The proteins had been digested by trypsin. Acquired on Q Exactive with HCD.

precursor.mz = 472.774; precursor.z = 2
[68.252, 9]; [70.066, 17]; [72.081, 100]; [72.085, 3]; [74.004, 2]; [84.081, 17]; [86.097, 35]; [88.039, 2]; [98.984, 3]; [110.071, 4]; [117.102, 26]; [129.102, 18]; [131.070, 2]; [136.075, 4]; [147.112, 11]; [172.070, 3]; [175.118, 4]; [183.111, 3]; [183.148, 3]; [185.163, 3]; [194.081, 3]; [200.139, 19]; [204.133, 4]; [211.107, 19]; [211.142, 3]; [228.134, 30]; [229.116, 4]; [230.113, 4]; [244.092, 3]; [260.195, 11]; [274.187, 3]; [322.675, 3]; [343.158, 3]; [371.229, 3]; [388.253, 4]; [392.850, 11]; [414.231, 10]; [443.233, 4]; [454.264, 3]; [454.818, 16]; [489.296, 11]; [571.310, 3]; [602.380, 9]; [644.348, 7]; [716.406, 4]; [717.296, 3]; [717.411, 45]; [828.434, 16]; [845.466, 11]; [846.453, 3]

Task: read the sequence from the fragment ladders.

The precursor's neutral mass is 943.533 Da, given m/z 472.774 and charge 2+.

y ions read from the C-terminal end; the starting point is water plus a proton (19.018):
y1 147.112: +128.094 = K
y2 260.195: +113.083 = L/I
y3 388.253: +128.058 = Q
y4 489.296: +101.043 = T
y5 602.380: +113.084 = L/I
y6 717.411: +115.031 = D
y7 845.466: +128.055 = Q
Delta (MH+ - last y): 99.07 = V

With a proton (1.007) as the starting point, the b ladder from the N-terminus reads:
b2 228.134: +227.127 = possibly A + R, or L/I + N, or Q + V
b3 343.158: +115.024 = D

VQDLTQLK is the matched peptide, and its calculated mass is 943.534 Da. These steps cannot tell L from I.

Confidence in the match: 99%
Ions assigned: {"72.081": "imm(V)", "84.081": "imm(K-NH3)", "86.097": "imm(L/I)", "88.039": "imm(D)", "129.102": "y1-H2O", "147.112": "y1", "200.139": "a2", "211.107": "b2-NH3", "228.134": "b2", "229.116": "DL internal", "230.113": "TQ internal", "244.092": "QD internal", "260.195": "y2", "343.158": "b3", "371.229": "y3-NH3", "388.253": "y3", "414.231": "y7-H2O 2+", "489.296": "y4", "602.380": "y5", "717.411": "y6", "828.434": "y7-NH3", "845.466": "y7"}